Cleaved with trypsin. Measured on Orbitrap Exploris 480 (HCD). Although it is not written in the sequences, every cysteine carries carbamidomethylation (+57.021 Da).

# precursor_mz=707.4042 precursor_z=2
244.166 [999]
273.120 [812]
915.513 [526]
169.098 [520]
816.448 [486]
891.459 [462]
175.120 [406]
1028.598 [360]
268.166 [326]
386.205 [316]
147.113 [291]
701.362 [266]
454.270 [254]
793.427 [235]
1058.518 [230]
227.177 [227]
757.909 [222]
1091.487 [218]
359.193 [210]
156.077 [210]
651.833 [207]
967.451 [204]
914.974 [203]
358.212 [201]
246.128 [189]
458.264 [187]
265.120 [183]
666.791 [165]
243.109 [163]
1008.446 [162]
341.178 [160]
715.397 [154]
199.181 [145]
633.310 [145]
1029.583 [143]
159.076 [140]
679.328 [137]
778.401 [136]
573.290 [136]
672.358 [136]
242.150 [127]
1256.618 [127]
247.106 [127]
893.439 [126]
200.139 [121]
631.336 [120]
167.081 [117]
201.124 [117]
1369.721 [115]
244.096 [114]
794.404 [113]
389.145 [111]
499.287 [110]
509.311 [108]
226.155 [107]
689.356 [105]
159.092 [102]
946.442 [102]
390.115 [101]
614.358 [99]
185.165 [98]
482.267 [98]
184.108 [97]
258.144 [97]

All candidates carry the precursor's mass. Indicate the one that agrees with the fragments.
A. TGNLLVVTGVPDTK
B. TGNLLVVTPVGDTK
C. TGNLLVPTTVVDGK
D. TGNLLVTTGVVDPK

D, TGNLLVTTGVVDPK. How many b and y ions match? 10 for A, 10 for B, 9 for C and 13 for D.

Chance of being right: 99%
Matched peaks: y1 (147.113), b2 (159.076), y2-H2O (226.155), y2 (244.166), int(TGV) (258.144), b3 (273.120), y3-H2O (341.178), a4 (358.212), y3 (359.193), b4 (386.205), y4 (458.264), b5-NH3 (482.267), b5 (499.287), y6 (614.358), y7 (715.397), y8 (816.448), y9 (915.513), y10 (1028.598)